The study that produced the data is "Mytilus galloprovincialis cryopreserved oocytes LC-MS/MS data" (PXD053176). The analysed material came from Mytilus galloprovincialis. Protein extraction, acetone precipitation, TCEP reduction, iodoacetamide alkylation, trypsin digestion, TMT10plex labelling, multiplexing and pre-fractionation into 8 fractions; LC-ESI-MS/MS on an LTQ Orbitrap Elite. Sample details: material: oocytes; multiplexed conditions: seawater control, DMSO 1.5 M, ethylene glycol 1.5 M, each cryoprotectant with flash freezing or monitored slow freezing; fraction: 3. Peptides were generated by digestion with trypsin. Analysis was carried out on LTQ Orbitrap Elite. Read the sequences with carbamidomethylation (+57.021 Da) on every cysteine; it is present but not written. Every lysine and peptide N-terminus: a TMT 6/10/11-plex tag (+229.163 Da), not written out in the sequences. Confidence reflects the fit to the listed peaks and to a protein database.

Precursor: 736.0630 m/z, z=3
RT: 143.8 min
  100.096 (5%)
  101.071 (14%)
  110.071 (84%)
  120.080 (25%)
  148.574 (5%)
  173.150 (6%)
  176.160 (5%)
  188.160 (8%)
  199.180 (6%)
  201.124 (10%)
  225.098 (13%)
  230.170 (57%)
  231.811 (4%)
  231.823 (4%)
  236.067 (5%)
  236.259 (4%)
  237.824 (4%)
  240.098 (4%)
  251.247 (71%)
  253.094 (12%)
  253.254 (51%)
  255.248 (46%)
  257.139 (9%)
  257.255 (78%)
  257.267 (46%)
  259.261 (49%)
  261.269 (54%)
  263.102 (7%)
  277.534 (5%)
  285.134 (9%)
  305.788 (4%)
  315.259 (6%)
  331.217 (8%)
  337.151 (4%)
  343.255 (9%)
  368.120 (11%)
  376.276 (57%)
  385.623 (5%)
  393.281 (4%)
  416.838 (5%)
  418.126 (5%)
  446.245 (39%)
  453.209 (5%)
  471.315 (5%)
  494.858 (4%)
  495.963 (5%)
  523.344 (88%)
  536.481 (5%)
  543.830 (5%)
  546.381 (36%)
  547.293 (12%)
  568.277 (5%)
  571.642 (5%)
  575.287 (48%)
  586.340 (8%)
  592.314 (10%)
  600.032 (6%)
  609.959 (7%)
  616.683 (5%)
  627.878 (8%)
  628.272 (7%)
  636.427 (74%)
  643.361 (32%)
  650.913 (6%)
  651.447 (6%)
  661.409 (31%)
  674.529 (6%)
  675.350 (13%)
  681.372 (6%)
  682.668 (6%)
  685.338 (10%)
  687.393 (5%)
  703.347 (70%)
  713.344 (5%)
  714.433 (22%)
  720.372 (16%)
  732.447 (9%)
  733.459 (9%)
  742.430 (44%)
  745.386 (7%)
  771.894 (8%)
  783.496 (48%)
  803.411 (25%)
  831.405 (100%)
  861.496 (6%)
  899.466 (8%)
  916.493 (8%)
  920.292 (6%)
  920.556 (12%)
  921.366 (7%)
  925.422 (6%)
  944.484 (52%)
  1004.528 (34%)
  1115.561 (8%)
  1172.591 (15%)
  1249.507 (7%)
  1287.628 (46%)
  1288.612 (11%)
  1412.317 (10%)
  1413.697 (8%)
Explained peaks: [(376.276, "y1 +K"), (546.381, "y3 +GI"), (661.409, "y4 +N(deam)"), (732.447, "y5 +A"), (861.496, "y6 +E"), (343.255, "b1 +I"), (471.315, "b2 +Q"), (586.340, "b3 +D"), (643.361, "b4 +G"), (742.430, "b5 +V"), (1004.528, "b7 +FD"), (315.259, "a1"), (714.433, "a5"), (101.071, "imm Q"), (120.080, "imm F"), (230.170, "intact tag")]
Matches: {"IQDGVFDINNEAN(deam)GIK": "99%"}
Elemental formula: C91[13C]8H158N22[15N]2O32 | Precursor mass error: -0.5 ppm | Matched intensity: 20% | Backbone bonds with an ion: 11 of 15 | Protein's organism: Mytilus galloprovincialis | Precursor neutral mass: 2205.167 Da | Residues whose order the peaks leave open: F6-D7, I8-N10, G14-I15